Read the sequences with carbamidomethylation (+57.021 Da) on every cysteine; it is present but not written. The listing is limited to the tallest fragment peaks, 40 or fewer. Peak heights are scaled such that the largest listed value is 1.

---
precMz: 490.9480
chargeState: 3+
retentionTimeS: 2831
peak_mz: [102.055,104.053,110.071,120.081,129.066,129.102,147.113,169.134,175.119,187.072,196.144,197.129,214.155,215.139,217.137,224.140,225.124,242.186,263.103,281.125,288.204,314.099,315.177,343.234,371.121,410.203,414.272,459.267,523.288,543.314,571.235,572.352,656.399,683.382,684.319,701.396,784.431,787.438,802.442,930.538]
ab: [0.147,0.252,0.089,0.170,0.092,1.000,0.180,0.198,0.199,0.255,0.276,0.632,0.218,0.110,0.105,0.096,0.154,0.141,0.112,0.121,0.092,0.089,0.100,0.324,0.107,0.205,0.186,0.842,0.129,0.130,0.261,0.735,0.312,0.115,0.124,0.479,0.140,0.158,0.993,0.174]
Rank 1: QLGELKTELGNLR (confidence 99%)
PTMs: none
Elemental formula: C63H111N19O21
Monoisotopic mass: 1469.8202 Da
Precursor mass error: +1.3 ppm
Explained intensity: 53%
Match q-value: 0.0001
From protein: Large ribosomal subunit protein uL29 (G4V5M1)
Position in protein: 20-32
Taxon: Schistosoma mansoni
Measured neutral mass: 1469.822 Da
Explained peaks: [(102.055, "imm. E"), (175.119, "y1"), (187.072, "int. GE"), (214.155, "a2"), (224.140, "b2-H2O"), (225.124, "b2-NH3"), (242.186, "int. LK"), (288.204, "y2"), (343.234, "int. LKT"), (410.203, "b4-H2O"), (459.267, "y4"), (523.288, "b5-H2O"), (572.352, "y5"), (683.382, "y6-H2O"), (701.396, "y6"), (784.431, "y7-H2O"), (802.442, "y7"), (930.538, "y8")]

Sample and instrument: Organism(s): Schistosoma mansoni. Conditions of this sample: material: esophageal fragment; time: adult, 45 days after mouse infection. Digestion of the proteins employed trypsin.